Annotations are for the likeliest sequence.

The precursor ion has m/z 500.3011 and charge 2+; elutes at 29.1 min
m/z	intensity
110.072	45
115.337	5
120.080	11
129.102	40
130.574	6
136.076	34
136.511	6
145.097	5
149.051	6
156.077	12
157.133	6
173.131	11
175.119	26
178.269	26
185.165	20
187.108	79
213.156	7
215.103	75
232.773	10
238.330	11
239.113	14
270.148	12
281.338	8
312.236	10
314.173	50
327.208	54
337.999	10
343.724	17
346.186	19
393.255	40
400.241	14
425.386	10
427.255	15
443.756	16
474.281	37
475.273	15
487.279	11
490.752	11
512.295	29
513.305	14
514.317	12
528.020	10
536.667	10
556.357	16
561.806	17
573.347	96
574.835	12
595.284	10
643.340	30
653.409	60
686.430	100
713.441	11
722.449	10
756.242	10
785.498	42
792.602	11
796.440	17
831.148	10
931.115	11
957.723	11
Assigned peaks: y1+ 175.119, y3+ 346.186, y4+ 474.281, y5+ 573.347, y6+ 686.430, y6++ 343.724, y7+ 785.498, y7++ 393.255, b2+ 215.103, b3+ 314.173, b4+ 427.255, a2+ 187.108
Best candidate: DVVIVKNGR, 0.99
Molecular formula: C43H78N14O13
Monoisotopic mass: 998.5873 Da
Source protein: SPRY domain-containing protein 7 (SPRYD7, Q5W111)
Protein's organism: Homo sapiens

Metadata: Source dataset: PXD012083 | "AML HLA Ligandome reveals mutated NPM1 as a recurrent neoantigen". Source organism: Homo sapiens. Experimental condition: clinical group: acute myeloid leukemia; extract: HLA-bound peptides (immunoprecipitation). The peptides went into the measurement without being digested by a protease. Note that fragmentation was by HCD.